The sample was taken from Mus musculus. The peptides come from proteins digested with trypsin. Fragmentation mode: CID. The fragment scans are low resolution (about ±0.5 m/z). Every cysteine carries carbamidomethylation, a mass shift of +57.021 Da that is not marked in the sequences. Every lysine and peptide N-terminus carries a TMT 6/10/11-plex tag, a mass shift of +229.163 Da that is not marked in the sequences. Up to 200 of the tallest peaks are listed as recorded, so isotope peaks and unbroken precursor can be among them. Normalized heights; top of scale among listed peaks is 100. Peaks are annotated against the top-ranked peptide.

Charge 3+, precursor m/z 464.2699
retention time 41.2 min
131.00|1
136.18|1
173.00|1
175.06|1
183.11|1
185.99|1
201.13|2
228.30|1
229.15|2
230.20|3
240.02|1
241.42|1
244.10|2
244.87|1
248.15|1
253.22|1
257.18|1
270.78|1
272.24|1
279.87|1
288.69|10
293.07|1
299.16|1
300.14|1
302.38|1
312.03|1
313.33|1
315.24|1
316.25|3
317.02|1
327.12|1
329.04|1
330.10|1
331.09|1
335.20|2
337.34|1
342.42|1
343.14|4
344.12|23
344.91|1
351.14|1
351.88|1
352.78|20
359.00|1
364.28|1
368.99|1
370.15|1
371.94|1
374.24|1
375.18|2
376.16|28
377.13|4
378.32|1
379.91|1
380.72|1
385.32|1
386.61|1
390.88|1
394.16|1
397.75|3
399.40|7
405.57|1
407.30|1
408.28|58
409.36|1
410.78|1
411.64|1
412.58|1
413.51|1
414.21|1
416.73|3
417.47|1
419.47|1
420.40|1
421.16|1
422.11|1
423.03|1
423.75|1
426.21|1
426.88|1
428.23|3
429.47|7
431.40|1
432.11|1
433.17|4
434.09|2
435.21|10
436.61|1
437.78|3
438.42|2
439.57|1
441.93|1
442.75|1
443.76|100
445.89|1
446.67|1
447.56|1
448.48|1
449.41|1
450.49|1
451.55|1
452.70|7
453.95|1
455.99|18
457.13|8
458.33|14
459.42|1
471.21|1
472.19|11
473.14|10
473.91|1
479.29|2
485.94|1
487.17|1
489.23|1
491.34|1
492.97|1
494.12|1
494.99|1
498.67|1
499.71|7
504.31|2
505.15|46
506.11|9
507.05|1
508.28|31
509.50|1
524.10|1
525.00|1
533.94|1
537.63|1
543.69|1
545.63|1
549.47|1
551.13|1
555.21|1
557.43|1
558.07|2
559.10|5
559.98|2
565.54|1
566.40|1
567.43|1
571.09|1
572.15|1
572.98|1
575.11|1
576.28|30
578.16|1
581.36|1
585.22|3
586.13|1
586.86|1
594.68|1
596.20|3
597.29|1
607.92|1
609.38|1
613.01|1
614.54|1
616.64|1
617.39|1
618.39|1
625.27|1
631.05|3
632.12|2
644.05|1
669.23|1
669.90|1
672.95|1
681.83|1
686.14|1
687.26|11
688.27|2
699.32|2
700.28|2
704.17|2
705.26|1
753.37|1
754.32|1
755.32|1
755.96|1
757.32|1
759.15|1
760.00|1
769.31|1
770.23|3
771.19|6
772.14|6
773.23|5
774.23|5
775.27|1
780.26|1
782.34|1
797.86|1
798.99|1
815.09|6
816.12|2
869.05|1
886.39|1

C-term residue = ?
It is lysine (K).

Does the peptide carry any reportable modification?
No modifications to list.

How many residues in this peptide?
8 residues long.

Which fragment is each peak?
376.16 [y1 +K], 505.15 [y2 +E], 576.28 [y3 +A], 288.69 [y3++], 352.78 [y4++ +Q], 416.73 [y5++ +Q], 343.14 [b1 +I], 687.26 [b4 +SEQ], 408.28 [b5++ +Q], 443.76 [b6++ +A], 508.28 [b7++ +E], 472.19 [y6-H2O++], 435.21 [b6-H2O++ or b6-NH3++], 458.33 [precursor-H2O+++], 377.13 [y1 isotope], 506.11 [y2 isotope], 688.27 [b4 isotope]

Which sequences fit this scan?
ISEQQAEK
Chance of being right: 99%

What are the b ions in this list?
b1, b4, b5, b6 and b7.

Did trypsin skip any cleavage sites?
None were missed.